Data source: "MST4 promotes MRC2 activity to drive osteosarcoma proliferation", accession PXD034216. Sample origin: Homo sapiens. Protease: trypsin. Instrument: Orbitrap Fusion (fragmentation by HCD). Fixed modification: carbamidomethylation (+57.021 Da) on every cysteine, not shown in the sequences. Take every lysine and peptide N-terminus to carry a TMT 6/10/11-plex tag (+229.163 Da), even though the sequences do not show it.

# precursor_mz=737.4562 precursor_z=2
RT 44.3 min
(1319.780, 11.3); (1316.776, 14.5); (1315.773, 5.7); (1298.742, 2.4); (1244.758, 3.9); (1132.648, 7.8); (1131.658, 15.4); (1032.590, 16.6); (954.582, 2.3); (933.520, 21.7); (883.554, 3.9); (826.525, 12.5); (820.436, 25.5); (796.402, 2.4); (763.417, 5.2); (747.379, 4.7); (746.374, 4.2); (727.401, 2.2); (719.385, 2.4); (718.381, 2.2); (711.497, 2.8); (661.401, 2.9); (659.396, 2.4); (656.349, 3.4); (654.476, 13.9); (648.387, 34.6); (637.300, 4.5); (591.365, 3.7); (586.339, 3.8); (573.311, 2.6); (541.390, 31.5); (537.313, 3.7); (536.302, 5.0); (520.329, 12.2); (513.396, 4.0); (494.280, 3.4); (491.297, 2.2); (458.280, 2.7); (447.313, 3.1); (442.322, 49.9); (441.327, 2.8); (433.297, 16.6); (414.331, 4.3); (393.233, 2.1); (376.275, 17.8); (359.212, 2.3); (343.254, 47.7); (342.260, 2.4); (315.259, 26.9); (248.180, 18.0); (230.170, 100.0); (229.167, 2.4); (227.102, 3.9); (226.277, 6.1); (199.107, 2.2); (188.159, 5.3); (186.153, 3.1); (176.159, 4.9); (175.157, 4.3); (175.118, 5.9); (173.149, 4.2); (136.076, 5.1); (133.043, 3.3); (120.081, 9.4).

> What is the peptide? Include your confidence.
{"IVVLGDGASGK": 0.99}

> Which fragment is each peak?
cleaved tag 230.170, a1 315.259, b1 343.254, y1 376.275, a2 414.331, y2 433.297, b2 442.322, a3 513.396, y3 520.329, b3 541.390, y4 591.365, y5 648.387, b4 654.476, b5 711.497, y6 763.417, y7 820.436, b6 826.525, y8 933.520, b8 954.582, y9 1032.590, y10 1131.658

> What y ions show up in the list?
y1, y2, y3, y4, y5, y6, y7, y8, y9 and y10.

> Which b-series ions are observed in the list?
b1, b2, b3, b4, b5, b6 and b8.

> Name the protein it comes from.
Ras-related protein Rab-28 (RAB28, P51157), residues 15 to 25.

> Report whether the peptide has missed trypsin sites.
Missed cleavages: none.